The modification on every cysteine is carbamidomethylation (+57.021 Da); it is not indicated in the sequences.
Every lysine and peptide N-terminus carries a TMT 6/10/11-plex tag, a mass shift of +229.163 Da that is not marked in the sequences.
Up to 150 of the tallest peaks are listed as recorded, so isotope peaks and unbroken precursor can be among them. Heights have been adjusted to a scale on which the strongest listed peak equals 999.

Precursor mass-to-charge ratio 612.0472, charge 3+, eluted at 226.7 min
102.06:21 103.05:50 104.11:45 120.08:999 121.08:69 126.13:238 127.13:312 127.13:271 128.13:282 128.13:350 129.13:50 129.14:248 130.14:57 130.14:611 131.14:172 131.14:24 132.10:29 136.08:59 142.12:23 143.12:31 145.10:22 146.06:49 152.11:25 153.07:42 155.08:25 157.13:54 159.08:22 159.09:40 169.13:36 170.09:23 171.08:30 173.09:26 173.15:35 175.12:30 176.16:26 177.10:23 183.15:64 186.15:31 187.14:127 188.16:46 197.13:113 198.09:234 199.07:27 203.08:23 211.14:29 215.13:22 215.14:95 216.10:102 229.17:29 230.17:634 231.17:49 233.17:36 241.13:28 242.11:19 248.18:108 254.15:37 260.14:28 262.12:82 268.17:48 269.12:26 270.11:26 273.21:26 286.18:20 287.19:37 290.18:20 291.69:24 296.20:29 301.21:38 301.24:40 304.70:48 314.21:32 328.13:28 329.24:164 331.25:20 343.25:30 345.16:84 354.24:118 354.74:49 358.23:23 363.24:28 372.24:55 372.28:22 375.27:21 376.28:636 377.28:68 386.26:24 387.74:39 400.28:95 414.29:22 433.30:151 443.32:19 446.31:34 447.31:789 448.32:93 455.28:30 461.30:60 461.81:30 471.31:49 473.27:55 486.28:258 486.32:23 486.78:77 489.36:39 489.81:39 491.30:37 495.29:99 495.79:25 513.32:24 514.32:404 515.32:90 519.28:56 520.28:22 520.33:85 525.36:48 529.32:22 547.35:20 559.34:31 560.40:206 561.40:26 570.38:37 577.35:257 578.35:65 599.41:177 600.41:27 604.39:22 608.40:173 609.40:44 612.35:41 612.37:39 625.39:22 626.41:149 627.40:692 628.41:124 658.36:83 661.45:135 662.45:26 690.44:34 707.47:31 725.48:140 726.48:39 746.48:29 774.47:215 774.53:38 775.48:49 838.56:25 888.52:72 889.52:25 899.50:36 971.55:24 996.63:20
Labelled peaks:
376.28 → y1
447.31 → y2
560.40 → y3
661.45 → y4
774.53 → y5
287.19 → b1
400.28 → b2
514.32 → b3
627.40 → b4
774.47 → b5
888.52 → b6
971.55 → b7-H2O
372.28 → a2
486.32 → a3
599.41 → a4
746.48 → a5
145.10 → int(TA-CO)
155.08 → int(TA-H2O)
173.09 → int(TA)
187.14 → int(LT-CO)
197.13 → int(LT-H2O)
198.09 → int(NT-H2O)
215.14 → int(LT)
216.10 → int(NT)
262.12 → int(FN)
268.17 → int(TAL-H2O)
286.18 → int(TAL)
120.08 → Imm-F
230.17 → tag ion
126.13 → reporter ion
127.13 → reporter ion
127.13 → reporter ion
128.13 → reporter ion
128.13 → reporter ion
129.13 → reporter ion
129.14 → reporter ion
130.14 → reporter ion
130.14 → reporter ion
131.14 → reporter ion
131.14 → reporter ion
121.08 → Imm-F M+1
231.17 → tag ion M+1
377.28 → y1 M+1
448.32 → y2 M+1
515.32 → b3 M+1
561.40 → y3 M+1
600.41 → a4 M+1
628.41 → b4 M+1
662.45 → y4 M+1
775.48 → b5 M+1
889.52 → b6 M+1
Top hit: GLNIFNTALTLAK
ID confidence: 99%
PTMs: only the fixed ones; Elemental formula: C79[13C]8H146N18[15N]2O22; Backbone bonds with an ion: 11 of 12; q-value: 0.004; Measured neutral mass: 1833.120 Da

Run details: The sample comes from Emiliania huxleyi. Cells sonicated in SDS buffer, FASP/on-filter tryptic digest, TMT labelling, C18 desalting; nanoLC (EASY-nLC 1000, C18, 4 h gradient) on Q Exactive HF. Digestion was done with trypsin. The measurements used Q Exactive HF as the mass spectrometer and HCD for fragmentation.